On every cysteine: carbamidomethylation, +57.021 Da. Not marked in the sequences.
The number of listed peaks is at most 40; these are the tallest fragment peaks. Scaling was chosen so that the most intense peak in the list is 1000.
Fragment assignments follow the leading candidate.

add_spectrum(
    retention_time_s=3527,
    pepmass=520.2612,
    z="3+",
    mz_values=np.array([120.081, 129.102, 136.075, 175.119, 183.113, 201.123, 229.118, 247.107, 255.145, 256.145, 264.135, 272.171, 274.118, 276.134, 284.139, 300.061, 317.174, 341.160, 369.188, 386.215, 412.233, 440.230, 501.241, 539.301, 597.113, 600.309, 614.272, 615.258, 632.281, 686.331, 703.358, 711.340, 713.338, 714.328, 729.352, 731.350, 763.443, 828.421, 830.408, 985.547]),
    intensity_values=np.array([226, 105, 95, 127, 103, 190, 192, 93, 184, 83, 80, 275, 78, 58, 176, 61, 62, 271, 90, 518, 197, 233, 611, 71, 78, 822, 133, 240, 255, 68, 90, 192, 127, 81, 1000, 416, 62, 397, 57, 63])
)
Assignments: y1 +R 175.12 | y2 +P 272.17 | y3 +N 386.22 | y4 +D 501.24 | y5 +V 600.31 | y6 +E 729.35 | y7 +V 828.42 | b5 632.28 | b6 +V 731.35 | y2-NH3 255.15 | y3-NH3 369.19 | y6-H2O 711.34 | b2-H2O 274.12 | b5-H2O 614.27 | b5-NH3 615.26 | b6-H2O 713.34 | b6-NH3 714.33 | a2 264.14 | a6 703.36 | internal VE-CO 201.12 | internal VE 229.12 | internal PW-CO 256.15 | internal PW 284.14 | internal PWG 341.16 | internal PWGV 440.23 | imm Y 136.08
Peptide: QYPWGVVEVDNPR
Probability: 99%
Mods: none
Chemical formula: C71H103N19O21
Calculated mass: 1557.7576 Da
Precursor mass error: +2.7 ppm
Share of listed intensity explained: 84%
Bonds covered: 8 of 12
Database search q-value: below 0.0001
Source protein: Septin-type G domain-containing protein (SMACR_06002, A0A8S8ZEW2)
Residues: 243-255
Residues the ladder does not order: Q1-G5

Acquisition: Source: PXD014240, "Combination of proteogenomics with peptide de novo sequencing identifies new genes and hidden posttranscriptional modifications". The biological source of the sample is Sordaria macrospora. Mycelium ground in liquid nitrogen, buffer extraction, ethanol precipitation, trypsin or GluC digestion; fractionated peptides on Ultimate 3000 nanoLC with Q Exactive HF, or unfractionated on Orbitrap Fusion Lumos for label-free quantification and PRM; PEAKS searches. Protease for the digest: trypsin.